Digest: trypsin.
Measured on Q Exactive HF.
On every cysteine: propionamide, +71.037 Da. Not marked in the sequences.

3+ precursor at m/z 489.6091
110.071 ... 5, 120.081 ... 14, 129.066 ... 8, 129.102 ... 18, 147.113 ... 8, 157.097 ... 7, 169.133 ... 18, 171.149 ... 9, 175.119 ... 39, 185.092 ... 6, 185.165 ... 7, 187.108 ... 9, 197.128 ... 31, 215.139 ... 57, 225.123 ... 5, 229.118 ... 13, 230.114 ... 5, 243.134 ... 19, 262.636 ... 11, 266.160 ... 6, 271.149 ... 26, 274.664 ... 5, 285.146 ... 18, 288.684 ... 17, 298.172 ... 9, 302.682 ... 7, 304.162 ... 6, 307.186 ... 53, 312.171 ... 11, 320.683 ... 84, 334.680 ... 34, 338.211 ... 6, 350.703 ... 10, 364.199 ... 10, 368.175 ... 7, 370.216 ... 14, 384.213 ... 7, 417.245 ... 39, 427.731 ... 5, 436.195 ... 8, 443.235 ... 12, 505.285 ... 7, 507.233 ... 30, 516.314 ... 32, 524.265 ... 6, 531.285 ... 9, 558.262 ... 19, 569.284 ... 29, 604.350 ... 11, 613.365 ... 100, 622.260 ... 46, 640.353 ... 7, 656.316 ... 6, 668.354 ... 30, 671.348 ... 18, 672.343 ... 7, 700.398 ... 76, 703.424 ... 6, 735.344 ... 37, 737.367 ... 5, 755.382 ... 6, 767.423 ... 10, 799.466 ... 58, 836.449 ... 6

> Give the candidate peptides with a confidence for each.
#1 KHGM(ox)VVVSPVLER | 99%

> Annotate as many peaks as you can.
110.071 -> H immonium, 157.097 -> int(SP-CO), 169.133 -> int(PV-CO), 175.119 -> y1+, 185.092 -> int(SP), 187.108 -> int(VS), 197.128 -> int(PV), 266.160 -> b2+, 285.146 -> b5++, 304.162 -> y2+, 307.186 -> y5++, 334.680 -> b6++, 350.703 -> y6++, 384.213 -> b7++, 417.245 -> y3+, 427.731 -> b8++, 505.285 -> b5-CH4SO+, 516.314 -> y4+, 569.284 -> b5+, 613.365 -> y5+, 668.354 -> b6+, 700.398 -> y6+, 703.424 -> b7-CH4SO+, 767.423 -> b7+, 799.466 -> y7+, 836.449 -> b8-H2O+
Apparently also in the isolation window: EILDAM(ox)NR (2+, m/z 489.24): 243.134 -> b2+, 436.195 -> y3+, 507.233 -> y4+, 622.260 -> y5+, 735.344 -> y6+